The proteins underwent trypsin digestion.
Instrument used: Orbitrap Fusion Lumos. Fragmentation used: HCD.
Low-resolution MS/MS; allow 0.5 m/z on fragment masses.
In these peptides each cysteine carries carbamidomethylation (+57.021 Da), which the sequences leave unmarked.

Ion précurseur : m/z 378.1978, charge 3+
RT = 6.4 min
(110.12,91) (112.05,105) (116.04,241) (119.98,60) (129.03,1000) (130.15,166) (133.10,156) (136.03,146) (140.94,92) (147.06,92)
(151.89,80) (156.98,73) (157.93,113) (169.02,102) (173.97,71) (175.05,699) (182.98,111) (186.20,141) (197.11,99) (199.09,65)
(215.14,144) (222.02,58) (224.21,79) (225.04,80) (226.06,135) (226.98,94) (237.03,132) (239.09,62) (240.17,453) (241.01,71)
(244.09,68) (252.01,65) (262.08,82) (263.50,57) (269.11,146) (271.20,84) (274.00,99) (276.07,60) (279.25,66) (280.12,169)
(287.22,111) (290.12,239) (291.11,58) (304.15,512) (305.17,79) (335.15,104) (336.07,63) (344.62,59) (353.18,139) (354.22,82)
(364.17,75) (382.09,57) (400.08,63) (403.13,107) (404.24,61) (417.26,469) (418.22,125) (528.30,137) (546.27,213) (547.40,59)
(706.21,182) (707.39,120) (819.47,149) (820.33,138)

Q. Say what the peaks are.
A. 175.05 y1 +R | 304.15 y2 +E | 417.26 y3 +I | 546.27 y4 +E | 274.00 y4 2+ | 706.21 y5 +C | 819.47 y6 +L | 186.20 b2 +GQ | 287.22 y2-NH3 | 169.02 b2-NH3 | 418.22 y3 isotope | 547.40 y4 isotope

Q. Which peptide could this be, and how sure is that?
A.
1. GQKLCEIER	99%

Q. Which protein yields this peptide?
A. Protein DEK (DEK, P35659), residues 85 to 93.

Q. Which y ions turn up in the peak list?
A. y1, y2, y3, y4, y5 and y6.

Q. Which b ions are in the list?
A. b2.

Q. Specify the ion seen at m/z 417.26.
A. Assignment for m/z 417.26: y3, i.e. the last 3 residues (IER), charge 1+.